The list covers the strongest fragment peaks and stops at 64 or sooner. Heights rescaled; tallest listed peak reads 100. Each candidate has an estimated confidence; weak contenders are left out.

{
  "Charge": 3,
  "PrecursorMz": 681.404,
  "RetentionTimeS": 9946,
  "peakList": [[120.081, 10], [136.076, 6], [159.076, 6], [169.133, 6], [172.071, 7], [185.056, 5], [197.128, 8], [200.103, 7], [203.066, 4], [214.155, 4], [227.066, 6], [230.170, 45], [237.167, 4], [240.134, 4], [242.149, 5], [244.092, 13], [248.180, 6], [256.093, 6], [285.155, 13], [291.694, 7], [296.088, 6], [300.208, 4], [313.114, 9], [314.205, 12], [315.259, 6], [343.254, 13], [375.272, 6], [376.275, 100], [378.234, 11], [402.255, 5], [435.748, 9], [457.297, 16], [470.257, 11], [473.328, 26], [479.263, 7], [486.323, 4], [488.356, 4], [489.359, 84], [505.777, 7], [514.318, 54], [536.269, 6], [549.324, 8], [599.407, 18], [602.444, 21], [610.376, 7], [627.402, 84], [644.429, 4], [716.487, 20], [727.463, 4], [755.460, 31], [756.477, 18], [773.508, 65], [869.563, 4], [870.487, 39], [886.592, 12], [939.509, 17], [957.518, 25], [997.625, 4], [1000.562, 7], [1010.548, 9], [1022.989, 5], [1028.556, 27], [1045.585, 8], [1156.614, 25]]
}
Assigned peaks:
376.275: y1
489.359: y2
602.444: y3
716.487: y4
773.508: y5
886.592: y6
343.254: b1
457.297: b2
514.318: b3
627.402: b4
755.460: b5
870.487: b6
957.518: b7
1028.556: b8
1156.614: b9
756.477: y5-17
869.563: y6-17
997.625: y7-17
610.376: b4-17
939.509: b7-18
1010.548: b8-18
315.259: a1
486.323: a3
599.407: a4
727.463: a5
1000.562: a8
159.076: int. SA
172.071: int. NG
185.056: int. DS-18
200.103: int. AQ
203.066: int. DS
214.155: int. LQ-28
242.149: int. LQ
244.092: int. QD
285.155: int. NGL
230.170: tag ion
Best candidate: [+229.1629]-LNGLQDSAQLGNLLK[+229.1629] [high, 99%]
Formula: C84[13C]8H158N22[15N]2O27
Explained intensity: 79%
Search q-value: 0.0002
Species: Homo sapiens
Measured neutral mass: 2041.190 Da
Stretches of unproven order: none

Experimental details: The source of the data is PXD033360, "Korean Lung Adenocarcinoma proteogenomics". This sample is of Homo sapiens origin. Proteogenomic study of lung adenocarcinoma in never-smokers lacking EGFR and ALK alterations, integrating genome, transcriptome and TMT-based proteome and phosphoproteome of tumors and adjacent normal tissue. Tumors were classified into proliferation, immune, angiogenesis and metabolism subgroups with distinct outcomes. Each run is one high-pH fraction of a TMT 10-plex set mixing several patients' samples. Sample details: material: lung tissue; clinical group: never-smoker lung adenocarcinoma without EGFR or ALK alteration; extract: tryptic peptides, high-pH reversed-phase fraction, global proteome; fraction: 17. Enzymatic digestion was performed using trypsin. Fragment spectra were generated by HCD and measured on Q Exactive.